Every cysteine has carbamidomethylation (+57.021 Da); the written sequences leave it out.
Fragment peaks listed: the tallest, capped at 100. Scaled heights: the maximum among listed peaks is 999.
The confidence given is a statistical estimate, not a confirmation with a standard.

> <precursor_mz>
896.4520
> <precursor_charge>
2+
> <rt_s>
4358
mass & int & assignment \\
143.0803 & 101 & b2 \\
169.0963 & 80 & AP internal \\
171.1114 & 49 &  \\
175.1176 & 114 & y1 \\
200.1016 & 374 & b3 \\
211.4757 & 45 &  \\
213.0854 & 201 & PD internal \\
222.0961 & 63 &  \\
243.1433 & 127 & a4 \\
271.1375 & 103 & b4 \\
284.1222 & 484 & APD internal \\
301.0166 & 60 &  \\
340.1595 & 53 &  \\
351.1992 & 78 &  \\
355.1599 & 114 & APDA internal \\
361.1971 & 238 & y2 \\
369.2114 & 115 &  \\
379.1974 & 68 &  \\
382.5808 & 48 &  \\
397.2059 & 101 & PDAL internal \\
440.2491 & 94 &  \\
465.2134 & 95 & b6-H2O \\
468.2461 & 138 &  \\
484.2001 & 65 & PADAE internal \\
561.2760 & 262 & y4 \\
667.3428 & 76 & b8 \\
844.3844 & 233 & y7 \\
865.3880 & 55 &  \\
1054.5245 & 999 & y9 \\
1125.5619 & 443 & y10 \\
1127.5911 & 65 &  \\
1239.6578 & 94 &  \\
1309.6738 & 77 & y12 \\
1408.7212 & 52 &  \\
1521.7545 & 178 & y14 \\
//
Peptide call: AAGAPDALAPIPADAEWR
Est. probability: 99%
Other candidates: n/a
Modifications: none
Chemical formula: C80H122N22O25
Precursor mass error: -3.2 ppm
Matched intensity: 81%
Bonds covered: 10 of 17
Protein: Transcription-repair-coupling factor (mfd, A0A0K2GJ73)
Protein's organism: Nitrospira moscoviensis
Stretches of unproven order: P5-D6, A7-L8, P10-I11, P12-D14, A15-E16

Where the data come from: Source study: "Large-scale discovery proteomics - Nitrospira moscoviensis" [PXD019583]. Species of origin: Nitrospira moscoviensis. Soluble proteins: bead/sonication lysis, TCA precipitation, urea, DTT/IAM, trypsin, high pH RP fractionation (8 fractions). Membranes: French press, ultracentrifugation, DDM solubilisation, LysC/trypsin/chymotrypsin digests, Oasis HLB. Nano-LC DDA on Q Exactive Plus, duplicate injections. The digest was prepared with trypsin.